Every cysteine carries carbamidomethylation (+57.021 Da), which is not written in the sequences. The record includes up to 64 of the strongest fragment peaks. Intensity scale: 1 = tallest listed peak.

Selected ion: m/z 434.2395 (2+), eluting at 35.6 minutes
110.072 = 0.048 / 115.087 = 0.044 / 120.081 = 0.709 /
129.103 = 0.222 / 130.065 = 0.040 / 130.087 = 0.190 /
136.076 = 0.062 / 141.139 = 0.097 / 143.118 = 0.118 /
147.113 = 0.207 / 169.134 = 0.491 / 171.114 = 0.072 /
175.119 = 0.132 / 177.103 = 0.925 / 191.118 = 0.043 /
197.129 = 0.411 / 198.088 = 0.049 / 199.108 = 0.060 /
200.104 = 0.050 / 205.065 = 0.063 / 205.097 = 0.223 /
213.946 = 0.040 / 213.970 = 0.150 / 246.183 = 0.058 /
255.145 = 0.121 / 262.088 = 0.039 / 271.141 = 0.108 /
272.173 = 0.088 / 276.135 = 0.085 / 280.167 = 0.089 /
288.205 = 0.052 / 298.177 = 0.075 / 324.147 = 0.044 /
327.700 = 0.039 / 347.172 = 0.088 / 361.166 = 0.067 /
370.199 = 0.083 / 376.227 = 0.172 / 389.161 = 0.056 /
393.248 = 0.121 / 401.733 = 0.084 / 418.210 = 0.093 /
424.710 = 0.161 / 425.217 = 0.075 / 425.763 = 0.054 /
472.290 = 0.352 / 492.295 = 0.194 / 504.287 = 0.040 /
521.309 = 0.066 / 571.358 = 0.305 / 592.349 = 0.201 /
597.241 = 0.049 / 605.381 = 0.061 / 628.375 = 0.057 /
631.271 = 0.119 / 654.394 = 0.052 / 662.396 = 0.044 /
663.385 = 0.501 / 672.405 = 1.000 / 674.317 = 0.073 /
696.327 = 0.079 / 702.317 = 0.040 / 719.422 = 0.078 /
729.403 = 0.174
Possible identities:
* GFAAQFVK, high, 99%
Elemental formula: C42H62N10O10
Theoretical neutral mass: 866.4650 Da
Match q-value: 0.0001
Protein match: CCR4-NOT transcription complex subunit 1 (cnot1, A1A5H6)
Taxon: Danio rerio
Precursor neutral mass: 866.464 Da
Order not fixed by the main ion series: G1-F2
Fragment ions:
y1 147.113
y2 246.183
y3 393.248
y4 521.309
y5 592.349
y6 663.385
b2 205.097
b3 276.135
b4 347.172
y1-18 129.103
y1-17 130.087
y3-17 376.227
y4-17 504.287
a2 177.103
internal AAQ 271.141
internal FAAQ 418.210
F immonium 120.081

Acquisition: Source species: Danio rerio. Digestion of the proteins employed trypsin. Fragmentation: HCD; instrument: Q Exactive HF.